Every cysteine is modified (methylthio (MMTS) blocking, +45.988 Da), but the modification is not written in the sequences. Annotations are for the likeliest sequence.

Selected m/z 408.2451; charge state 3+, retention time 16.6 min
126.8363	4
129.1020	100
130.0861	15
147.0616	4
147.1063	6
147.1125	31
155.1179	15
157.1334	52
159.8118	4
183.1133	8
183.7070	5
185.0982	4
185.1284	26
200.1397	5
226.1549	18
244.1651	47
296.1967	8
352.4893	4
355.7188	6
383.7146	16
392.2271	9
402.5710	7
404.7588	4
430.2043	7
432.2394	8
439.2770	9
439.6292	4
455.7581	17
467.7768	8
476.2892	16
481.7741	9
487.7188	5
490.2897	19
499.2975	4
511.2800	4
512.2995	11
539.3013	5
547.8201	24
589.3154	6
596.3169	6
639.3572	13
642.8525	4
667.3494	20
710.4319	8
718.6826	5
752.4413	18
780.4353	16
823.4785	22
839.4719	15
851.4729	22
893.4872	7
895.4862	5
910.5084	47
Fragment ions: y1-H2O 129.1020, internal-AI-CO 157.1334, y8 910.5084, y2 244.1651, y1 147.1125, internal-AI 185.1284, y10^2 547.8201, b9^2 490.2897, y2-H2O 226.1549, y8^2 455.7581, b7-NH3^2 383.7146, y1-NH3 130.0861, y7 839.4719, y9^2 512.2995, b7^2 392.2271, b9-NH3^2 481.7741, b2-NH3 183.1133, b3-NH3 296.1967, y6 710.4319, b8-NH3^2 432.2394, p-NH3^3 402.5710, y8-NH3 893.4872, y6^2 355.7188, b2 200.1397, y10-NH3^2 539.3013
Best hit: KAIAENRPVPK, 99%
Molecular formula: C54H95N17O15; Precursor mass error: -4.8 ppm; Explained intensity: 68%; Bonds covered: 8 of 10; Protein match: Glycosyltransferase (AXG93_2415s1120, A0A176VVU5); Position in protein: 238-248; Protein's organism: Marchantia polymorpha; Order not fixed by the main ion series: N6-R7, P8-V9

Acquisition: Origin (species): Marchantia polymorpha. Proteins were subjected to digestion with trypsin. Instrument and fragmentation method: Orbitrap Exploris 480, HCD.